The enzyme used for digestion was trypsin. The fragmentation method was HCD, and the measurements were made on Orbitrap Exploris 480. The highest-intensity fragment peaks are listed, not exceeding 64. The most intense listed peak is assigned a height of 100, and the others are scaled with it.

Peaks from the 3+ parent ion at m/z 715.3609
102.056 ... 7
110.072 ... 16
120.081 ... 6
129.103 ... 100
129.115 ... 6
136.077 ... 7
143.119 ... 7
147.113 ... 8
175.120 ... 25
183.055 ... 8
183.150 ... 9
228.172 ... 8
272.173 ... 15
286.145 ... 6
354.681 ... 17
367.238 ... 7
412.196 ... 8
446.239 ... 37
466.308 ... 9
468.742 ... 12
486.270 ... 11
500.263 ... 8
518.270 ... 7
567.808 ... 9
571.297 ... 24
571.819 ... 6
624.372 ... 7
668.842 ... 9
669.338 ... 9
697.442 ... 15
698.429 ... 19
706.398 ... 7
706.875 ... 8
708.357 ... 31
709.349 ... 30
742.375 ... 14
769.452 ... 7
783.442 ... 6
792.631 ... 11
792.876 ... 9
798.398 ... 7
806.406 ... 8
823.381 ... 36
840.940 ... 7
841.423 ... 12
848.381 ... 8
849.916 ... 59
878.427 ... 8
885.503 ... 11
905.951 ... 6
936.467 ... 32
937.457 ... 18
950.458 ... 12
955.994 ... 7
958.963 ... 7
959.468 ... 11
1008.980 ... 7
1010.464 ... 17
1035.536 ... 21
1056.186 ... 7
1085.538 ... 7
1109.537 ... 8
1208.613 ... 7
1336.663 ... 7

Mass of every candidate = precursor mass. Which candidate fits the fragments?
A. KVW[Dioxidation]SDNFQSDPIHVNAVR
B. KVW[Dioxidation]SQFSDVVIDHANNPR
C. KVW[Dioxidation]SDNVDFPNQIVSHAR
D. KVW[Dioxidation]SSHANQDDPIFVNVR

B, which is KVW[Dioxidation]SQFSDVVIDHANNPR.

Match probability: 0.90
Ions assigned: 849.916 -> y15++; 446.239 -> b3; 823.381 -> y7; 936.467 -> y8; 708.357 -> y6; 709.349 -> precursor-H2O+++; 175.120 -> y1; 571.297 -> y5; 1035.536 -> y9; 1010.464 -> b8; 354.681 -> y6++; 110.072 -> H immonium; 272.173 -> y2; 742.375 -> y13++; 468.742 -> y8++; 959.468 -> y16++ iso1; 567.808 -> y10++; 669.338 -> y12++ iso1; 668.842 -> y12++; 806.406 -> y14++; 500.263 -> y4; 228.172 -> b2; 1109.537 -> b9; 412.196 -> y7++; 1208.613 -> b10; 518.270 -> y9++; 1336.663 -> y12; 958.963 -> y16++; 129.115 -> R immonium; 120.081 -> F immonium